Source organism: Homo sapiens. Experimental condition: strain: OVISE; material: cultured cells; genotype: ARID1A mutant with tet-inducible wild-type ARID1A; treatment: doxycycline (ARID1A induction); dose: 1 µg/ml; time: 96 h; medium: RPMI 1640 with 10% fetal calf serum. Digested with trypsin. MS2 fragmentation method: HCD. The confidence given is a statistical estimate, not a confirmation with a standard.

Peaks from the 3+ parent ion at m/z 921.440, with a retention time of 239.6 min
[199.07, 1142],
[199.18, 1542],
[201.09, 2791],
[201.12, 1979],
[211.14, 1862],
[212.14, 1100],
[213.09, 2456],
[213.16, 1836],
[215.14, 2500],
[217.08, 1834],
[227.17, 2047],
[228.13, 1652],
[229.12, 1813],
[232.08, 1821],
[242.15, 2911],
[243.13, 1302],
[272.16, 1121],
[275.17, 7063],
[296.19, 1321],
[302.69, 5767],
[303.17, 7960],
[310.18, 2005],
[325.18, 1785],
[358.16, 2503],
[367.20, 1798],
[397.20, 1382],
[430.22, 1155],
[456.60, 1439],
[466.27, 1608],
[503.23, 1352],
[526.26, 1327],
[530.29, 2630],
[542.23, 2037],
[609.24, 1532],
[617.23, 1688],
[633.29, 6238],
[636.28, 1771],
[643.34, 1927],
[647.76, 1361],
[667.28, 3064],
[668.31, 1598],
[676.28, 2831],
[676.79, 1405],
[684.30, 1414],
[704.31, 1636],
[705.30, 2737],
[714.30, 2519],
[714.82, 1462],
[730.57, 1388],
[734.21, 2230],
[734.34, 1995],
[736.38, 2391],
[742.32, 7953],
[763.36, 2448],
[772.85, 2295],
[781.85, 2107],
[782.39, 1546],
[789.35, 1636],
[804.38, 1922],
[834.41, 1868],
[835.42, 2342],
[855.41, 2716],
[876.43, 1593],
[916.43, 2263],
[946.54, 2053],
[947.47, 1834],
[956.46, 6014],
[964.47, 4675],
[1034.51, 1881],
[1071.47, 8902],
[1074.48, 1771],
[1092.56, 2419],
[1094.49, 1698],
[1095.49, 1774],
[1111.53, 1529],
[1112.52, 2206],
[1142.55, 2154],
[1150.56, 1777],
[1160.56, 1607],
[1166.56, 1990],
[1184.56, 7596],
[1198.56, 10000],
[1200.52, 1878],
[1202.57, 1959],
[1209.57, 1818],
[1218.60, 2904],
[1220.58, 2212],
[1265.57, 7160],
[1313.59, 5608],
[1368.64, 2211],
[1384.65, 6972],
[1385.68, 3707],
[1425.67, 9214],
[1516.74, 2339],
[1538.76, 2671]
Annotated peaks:
- 310.18: y2
- 397.20: y3
- 526.26: y4
- 742.32: y6
- 855.41: y7
- 956.46: y8
- 1071.47: y9
- 1184.56: y10
- 1313.59: y11
- 1384.65: y12
- 232.08: b2
- 503.23: b5
- 1265.57: b12
- 633.29: b12^2
- 1166.56: y10-H2O
- 684.30: y12-NH3^2
- 358.16: int(ELD)
Candidates:
* AC(+57.02)SLAKTAFDEAIAELDTLSEESYK 0.99
Modified residues: carbamidomethylation on C2
Calculated monoisotopic mass: 2761.3004 Da
Intensity explained: 28%
Bonds covered: 13 of 24
Protein match: 14-3-3 protein zeta/delta (YWHAZ, P63104)
Residues: 188-212